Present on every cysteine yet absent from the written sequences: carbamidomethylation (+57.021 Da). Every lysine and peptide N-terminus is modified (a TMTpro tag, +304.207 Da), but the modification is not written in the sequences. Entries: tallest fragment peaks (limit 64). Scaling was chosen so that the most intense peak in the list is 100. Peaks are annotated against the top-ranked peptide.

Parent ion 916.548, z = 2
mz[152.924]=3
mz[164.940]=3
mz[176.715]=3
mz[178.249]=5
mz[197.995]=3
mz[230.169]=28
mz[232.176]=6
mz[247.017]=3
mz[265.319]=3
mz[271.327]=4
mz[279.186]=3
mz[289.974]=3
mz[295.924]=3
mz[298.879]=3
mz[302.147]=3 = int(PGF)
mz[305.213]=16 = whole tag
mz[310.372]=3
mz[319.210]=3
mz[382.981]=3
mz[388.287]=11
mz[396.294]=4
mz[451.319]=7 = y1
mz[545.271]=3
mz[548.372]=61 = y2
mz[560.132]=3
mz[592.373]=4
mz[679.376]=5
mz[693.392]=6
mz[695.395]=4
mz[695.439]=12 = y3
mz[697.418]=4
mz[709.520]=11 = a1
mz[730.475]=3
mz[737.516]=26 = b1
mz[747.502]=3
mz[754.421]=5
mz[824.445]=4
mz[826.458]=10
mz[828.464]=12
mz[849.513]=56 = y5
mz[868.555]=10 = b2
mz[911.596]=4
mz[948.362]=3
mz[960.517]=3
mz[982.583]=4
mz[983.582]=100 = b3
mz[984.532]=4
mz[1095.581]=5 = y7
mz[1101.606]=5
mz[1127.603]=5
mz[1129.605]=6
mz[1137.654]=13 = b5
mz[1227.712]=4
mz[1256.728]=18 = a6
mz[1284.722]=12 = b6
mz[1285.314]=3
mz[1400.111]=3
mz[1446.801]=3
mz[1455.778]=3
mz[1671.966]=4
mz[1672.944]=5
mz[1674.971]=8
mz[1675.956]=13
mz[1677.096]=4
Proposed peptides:
1) KMDPGFPK (0.99)
Chemical formula: C66[13C]21H141N13[15N]6O20S
Explained intensity: 59%
Source protein: 72 kDa type IV collagenase (MMP2, P08253)
Position in protein: 597-604
Species: Homo sapiens
Stretches of unproven order: P4-G5

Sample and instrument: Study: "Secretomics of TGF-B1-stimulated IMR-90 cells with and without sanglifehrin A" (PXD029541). The sample was taken from Homo sapiens. The study asks whether the natural product sanglifehrin A, which targets the collagen chaperone cyclophilin B, reduces collagen secretion by activated myofibroblasts. The secreted proteins of TGF-beta1-stimulated IMR-90 lung fibroblasts, with and without sanglifehrin A, were profiled by TMT-labelled quantitative proteomics. Each run holds a fraction of one multiplexed pool. Recorded for this sample: strain: IMR-90; material: lung fibroblast culture supernatant (secretome); method: TMT multiplexed, Orbitrap Fusion Lumos; extract: tryptic peptides. The protease here was trypsin.